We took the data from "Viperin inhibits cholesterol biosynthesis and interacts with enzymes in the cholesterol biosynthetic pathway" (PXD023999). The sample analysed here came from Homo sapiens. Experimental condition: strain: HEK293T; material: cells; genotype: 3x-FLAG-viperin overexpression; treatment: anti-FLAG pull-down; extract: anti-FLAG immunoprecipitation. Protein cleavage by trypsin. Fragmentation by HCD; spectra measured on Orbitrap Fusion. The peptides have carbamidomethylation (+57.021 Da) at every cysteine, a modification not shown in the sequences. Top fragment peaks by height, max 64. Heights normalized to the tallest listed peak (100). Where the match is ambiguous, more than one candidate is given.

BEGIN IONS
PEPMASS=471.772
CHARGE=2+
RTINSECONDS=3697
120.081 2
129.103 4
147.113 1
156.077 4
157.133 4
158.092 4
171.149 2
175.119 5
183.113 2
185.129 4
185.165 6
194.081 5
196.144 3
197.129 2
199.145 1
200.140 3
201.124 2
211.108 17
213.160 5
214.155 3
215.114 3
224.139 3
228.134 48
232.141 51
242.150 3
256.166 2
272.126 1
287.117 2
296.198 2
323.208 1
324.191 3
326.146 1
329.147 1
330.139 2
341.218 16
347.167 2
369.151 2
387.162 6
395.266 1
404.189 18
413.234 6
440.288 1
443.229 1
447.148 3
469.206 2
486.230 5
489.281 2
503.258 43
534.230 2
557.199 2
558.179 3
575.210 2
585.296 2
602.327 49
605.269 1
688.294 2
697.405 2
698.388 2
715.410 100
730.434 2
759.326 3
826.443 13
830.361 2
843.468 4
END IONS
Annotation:
175.119 → y1+ +R
232.141 → y2+ +G
347.167 → y3+ +D
404.189 → y4+ +G
503.258 → y5+ +V
602.327 → y6+ +V
715.410 → y7+ +L
843.468 → y8+ +Q
228.134 → b2+ +VQ
341.218 → b3+ +L
440.288 → b4+ +V
158.092 → y1-NH3+
215.114 → y2-NH3+
330.139 → y3-NH3+
387.162 → y4-NH3+
486.230 → y5-NH3+
585.296 → y6-NH3+
697.405 → y7-H2O+
698.388 → y7-NH3+
826.443 → y8-NH3+
413.234 → y8-H2O++
211.108 → b2-NH3+
323.208 → b3-H2O+
324.191 → b3-NH3+
200.140 → a2+
171.149 → internal VV-CO
185.165 → internal LV-CO
199.145 → internal VV
213.160 → internal LV
214.155 → internal QL-CO
242.150 → internal QL
256.166 → internal VVG
272.126 → internal VGD
329.147 → internal VGDG
Likeliest peptide: VQLVVGDGR 99%
Chemical formula: C40H71N13O13
Theoretical neutral mass: 941.5294 Da
Intensity explained: 86%
Cleavages seen: 8 of 8
From protein: Protein-L-isoaspartate(D-aspartate) O-methyltransferase (PCMT1, P22061)
Location: 136-144
Species: Homo sapiens
Observed mass: 941.529 Da
Order not fixed by the main ion series: none